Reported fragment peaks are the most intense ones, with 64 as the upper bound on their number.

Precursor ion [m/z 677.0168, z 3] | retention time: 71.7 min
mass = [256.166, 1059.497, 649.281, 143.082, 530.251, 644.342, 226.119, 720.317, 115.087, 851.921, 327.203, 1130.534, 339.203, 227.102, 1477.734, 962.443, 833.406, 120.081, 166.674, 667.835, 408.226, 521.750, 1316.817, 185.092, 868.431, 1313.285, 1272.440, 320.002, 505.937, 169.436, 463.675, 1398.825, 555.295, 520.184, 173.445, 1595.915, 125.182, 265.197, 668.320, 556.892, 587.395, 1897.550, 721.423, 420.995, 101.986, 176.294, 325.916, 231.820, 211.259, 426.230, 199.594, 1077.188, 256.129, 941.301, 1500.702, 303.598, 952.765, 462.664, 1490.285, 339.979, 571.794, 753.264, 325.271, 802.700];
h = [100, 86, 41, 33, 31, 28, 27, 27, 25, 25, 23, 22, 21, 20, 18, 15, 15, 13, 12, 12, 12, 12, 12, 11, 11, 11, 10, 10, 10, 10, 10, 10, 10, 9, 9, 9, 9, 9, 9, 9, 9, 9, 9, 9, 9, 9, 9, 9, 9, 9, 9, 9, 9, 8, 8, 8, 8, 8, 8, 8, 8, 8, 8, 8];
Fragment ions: y5 649.28, y6 720.32, y7 833.41, y8 962.44, y9 1059.50, y9²⁺ 530.25, y10 1130.53, y15²⁺ 851.92, b1 143.08, b2 256.17, b3 327.20, a1 115.09, internal-PQ 226.12, internal-PE 227.10, internal-PQI 339.20, internal-PQISFA 644.34, imm(F) 120.08
Candidates, best first:
1. (carb)-VLAPQISFAPEIASEEER	confident
Modified residues: carbamylation on the N-terminus
Monoisotopic mass: 2028.0164 Da
Explained intensity: 55%
Taxon: Homo sapiens
Observed mass: 2028.029 Da
Residues whose order the peaks leave open: P4-F8, S14-R18

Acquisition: The sample analysed here came from Homo sapiens. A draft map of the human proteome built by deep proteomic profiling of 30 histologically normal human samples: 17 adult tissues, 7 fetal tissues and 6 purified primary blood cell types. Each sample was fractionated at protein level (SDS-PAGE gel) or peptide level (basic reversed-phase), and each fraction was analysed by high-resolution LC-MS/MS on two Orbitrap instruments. Proteolytic enzyme: trypsin. Peptides were fragmented with HCD.